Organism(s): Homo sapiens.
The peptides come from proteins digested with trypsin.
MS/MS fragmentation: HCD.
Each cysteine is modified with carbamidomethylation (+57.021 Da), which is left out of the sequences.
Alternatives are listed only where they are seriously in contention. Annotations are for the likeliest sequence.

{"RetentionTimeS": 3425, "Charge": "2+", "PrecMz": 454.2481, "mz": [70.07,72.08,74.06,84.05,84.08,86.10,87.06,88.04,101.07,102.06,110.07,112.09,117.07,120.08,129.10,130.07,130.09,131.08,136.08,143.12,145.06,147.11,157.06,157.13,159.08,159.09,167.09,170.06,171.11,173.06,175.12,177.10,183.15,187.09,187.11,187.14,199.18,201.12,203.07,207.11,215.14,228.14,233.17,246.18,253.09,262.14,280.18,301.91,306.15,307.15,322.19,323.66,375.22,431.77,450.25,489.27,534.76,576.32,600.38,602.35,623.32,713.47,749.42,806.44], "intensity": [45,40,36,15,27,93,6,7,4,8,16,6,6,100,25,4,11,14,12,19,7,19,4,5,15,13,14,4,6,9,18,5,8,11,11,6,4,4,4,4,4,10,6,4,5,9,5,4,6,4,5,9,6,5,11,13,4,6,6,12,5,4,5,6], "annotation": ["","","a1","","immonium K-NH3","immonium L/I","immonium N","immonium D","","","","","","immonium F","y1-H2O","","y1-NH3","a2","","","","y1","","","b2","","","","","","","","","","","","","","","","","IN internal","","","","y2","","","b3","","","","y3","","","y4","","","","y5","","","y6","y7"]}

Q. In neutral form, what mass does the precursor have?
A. First m/z − 1.00728, then × 2: 906.482 Da.

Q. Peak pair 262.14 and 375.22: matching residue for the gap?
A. For a gap of 113.08, the match is leucine or isoleucine (L/I), with residue mass 113.08.

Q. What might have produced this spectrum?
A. TGFINLDK - 99%

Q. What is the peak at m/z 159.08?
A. The annotation at m/z 159.08 is b2, which stands for the first 2 residues (TG), charge 1+.

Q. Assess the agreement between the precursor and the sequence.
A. Since the calculated m/z is 454.2478, the error works out to +0.6 ppm.